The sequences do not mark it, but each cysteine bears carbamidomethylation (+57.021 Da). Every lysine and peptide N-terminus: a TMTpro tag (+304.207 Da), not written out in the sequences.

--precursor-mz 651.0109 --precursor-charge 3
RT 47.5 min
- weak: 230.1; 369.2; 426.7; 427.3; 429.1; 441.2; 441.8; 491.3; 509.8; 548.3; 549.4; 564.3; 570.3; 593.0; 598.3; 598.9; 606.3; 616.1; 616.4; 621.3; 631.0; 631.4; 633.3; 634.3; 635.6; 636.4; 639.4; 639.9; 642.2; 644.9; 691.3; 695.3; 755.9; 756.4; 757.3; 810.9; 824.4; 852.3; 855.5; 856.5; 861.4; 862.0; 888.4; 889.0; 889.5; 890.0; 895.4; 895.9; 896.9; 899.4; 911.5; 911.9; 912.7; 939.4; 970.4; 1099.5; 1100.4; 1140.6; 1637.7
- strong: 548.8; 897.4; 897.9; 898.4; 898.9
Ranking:
  KDEDVWEHER (99%)
Modified residues: only the fixed ones
Calculated mass: 1950.0092 Da
Mass error: +0.8 ppm
Protein match: Uncharacterized protein (KY5_1258, A0A291Q452)
Residues: 190-199
Order not fixed by the main ion series: K1-D2
Annotation: 426.7 is b2 2+; 441.2 is y3; 491.3 is b3 2+; 548.8 is b4 2+; 570.3 is y4; 598.3 is b5 2+; 755.9 is b7 2+; 756.4 is y5; 757.3 is y5 isotope; 824.4 is b8 2+; 855.5 is y6; 856.5 is y6 isotope; 889.0 is b9 2+; 970.4 is y7; 1099.5 is y8; 1100.4 is y8 isotope

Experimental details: Source species: Streptomyces formicae. Conditions of this sample: material: whole-cell biomass; medium: SFM agar; time: 5 days growth. Proteins were cut into peptides with trypsin. Setup: Orbitrap Eclipse, CID. Fragment m/z values are accurate only to about 0.5.